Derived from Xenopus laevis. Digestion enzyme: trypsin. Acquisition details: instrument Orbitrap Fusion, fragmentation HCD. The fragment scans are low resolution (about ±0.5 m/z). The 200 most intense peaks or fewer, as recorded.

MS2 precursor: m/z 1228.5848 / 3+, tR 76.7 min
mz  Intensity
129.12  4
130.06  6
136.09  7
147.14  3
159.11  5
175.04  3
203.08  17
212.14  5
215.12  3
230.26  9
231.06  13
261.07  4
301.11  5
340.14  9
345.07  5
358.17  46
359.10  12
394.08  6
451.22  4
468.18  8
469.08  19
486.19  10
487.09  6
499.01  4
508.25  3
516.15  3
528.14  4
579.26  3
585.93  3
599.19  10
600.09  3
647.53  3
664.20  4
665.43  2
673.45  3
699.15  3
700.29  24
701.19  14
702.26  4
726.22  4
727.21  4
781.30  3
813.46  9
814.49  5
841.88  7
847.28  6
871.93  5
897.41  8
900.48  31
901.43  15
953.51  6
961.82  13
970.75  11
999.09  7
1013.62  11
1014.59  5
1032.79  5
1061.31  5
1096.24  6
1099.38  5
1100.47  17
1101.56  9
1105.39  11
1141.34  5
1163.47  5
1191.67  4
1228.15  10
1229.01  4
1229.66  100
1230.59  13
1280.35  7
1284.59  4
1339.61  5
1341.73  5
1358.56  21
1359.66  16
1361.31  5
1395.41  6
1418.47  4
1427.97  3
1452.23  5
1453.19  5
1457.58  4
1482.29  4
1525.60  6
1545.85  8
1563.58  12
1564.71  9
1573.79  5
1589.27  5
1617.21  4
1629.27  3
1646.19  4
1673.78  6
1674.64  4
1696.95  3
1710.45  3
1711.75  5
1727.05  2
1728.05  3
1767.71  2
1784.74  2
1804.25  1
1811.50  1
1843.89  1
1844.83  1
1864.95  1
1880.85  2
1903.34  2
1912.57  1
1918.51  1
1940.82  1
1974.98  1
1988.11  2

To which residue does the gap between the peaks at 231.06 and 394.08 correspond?
The gap comes to 163.02. The residue that fits is tyrosine (Y), residue mass 163.06.

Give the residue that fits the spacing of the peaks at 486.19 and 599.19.
Taking the difference yields 113.00, in agreement with leucine or isoleucine (L/I), residue mass 113.08.

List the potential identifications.
- TEYGGSSVNTERENWTQATDVEESLSITLQPNK, probability 99%

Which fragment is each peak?
y1-H2O+ (129.12), y1-NH3+ (130.06), imm. Y (136.09), y1+ (147.14), imm. W (159.11), a2+ (203.08), b2+ (231.06), y2+ (261.07), y3-H2O+ (340.14), y3+ (358.17), y3+ isotope (359.10), b3+ (394.08), b4+ (451.22), y4-H2O+ (468.18), y4+ (486.19), b5+ (508.25), y5+ (599.19), y5+ isotope (600.09), b7-H2O+ (664.20), y6+ (700.29), y6+ isotope (701.19), b8+ (781.30), y7+ (813.46), y7+ isotope (814.49), y8+ (900.48), y8+ isotope (901.43), b17-NH3++ or b17-H2O++ (961.82), b17++ (970.75), y9+ (1013.62), y9+ isotope (1014.59), y10+ (1100.47), y10+ isotope (1101.56), b20-NH3++ or b20-H2O++ (1105.39), b21++ (1163.47), y22++ (1280.35), y12-NH3+ (1341.73), y12+ (1358.56), y12+ isotope (1359.66), y24++ (1395.41), y25++ (1452.23), y13+ (1457.58), y29++ (1617.21), y30++ (1646.19), y15+ (1673.78), y15+ isotope (1674.64)

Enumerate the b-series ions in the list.
b2, b3, b4, b5, b8, b17 and b21.

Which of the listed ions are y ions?
y1, y2, y3, y4, y5, y6, y7, y8, y9, y10, y12, y13, y15, y22, y24, y25, y29 and y30.

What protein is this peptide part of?
Uncharacterized protein (XELAEV_18044446mg, A0A974H3D2), residues 270 to 302.